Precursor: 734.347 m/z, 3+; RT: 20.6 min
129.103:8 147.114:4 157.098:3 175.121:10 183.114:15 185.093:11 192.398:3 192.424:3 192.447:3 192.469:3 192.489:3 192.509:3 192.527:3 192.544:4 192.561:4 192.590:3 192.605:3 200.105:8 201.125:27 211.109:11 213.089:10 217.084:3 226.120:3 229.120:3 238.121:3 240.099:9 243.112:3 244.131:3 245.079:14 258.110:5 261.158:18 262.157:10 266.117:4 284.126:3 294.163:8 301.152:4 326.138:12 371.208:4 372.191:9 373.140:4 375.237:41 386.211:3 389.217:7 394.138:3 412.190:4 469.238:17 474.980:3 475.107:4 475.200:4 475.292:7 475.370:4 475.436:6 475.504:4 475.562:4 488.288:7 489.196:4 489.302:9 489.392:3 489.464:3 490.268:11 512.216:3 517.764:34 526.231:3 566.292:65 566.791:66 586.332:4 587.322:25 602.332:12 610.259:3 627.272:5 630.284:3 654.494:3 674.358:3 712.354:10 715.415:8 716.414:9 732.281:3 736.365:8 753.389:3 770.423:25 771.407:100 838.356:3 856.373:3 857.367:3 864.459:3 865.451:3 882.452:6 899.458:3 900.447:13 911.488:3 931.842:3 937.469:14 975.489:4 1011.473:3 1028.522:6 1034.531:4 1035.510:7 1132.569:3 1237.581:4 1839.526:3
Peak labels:
175.12	y1 +R
262.16	y2 +S
375.24	y3 +L
490.27	y4 +N[Deamidated]
587.32	y5 +P
294.16	y5++
674.36	y6 +S
771.41	y7 +P
386.21	y7++
900.45	y8 +E
1028.52	y9 +Q
753.39	y7-H2O
882.45	y8-H2O
1011.47	y9-NH3
213.09	b2-H2O
284.13	b3-H2O
412.19	b4-H2O
526.23	b5-H2O
627.27	b6-H2O
856.37	b8-H2O
857.37	b8-NH3
301.15	internal TAQ
Candidate peptides:
- ETAQNTQTGNQQEPSPN[Deamidated]LSR (90%)
PTMs: deamidation on N17 | Calculated mass: 2199.9992 Da | Bond coverage: 9 of 19 | Precursor neutral mass: 2200.019 Da | Residues whose order the peaks leave open: E1-Q11

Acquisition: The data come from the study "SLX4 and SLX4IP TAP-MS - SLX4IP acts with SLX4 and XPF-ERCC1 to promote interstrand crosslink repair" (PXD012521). Species: Homo sapiens. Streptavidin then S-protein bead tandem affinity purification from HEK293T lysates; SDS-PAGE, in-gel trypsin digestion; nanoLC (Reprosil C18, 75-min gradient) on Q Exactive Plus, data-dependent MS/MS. Conditions of this sample: strain: HEK293T; material: cells; treatment: untreated; extract: tandem affinity purification (streptavidin and S-protein beads). enzyme=trypsin. The fragmentation method was HCD.